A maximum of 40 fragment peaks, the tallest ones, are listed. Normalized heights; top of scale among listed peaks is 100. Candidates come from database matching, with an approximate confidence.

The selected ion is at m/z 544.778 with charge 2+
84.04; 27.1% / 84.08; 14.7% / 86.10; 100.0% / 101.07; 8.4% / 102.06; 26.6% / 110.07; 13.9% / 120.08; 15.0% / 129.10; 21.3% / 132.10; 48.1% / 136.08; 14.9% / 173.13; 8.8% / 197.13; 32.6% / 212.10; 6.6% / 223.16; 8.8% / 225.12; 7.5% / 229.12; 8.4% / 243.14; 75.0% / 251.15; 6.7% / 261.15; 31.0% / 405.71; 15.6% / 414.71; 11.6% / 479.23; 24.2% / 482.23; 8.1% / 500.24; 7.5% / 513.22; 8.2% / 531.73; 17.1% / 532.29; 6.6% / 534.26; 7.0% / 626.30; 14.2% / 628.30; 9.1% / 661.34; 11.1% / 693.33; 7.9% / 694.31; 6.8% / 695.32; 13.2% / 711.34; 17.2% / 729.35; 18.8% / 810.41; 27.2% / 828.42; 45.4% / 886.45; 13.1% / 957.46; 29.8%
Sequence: QLEEQTVEL
P(correct): 99%
Modified residues: none; Calculated monoisotopic mass: 1087.5397 Da; Protein: DNA repair protein RAD50 (RAD50, Q92878); Position in protein: 886-894; Species: Homo sapiens; Observed mass: 1087.541 Da; Residues the ladder does not order: Q1-E4
Peak assignments: 86.10 is Imm-L/I; 243.14 is y2-H2O+; 132.10 is y1+; 828.42 is b7+; 261.15 is y2+; 957.46 is b8+; 810.41 is b7-H2O+; 84.04 is Imm-E-H2O; 102.06 is Imm-E; 729.35 is b6+; 711.34 is b6-H2O+; 628.30 is b5+; 229.12 is internal-VE; 101.07 is a1+; 482.23 is b4-H2O+; 225.12 is b2-NH3+; 500.24 is b4+

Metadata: Sample from Homo sapiens. Sample conditions: run type: fraction series; strain: SK-N-MC expressing HLA-A*02:01; material: cells; health: Ewing sarcoma; treatment: interferon gamma; dose: 100 IU/mL; time: 24 h; extract: HLA class I peptides (bb7.2 immunoprecipitation); fraction: 8. Protease treatment was omitted before the peptides were measured. Fragment spectra were generated by HCD and measured on Orbitrap Fusion.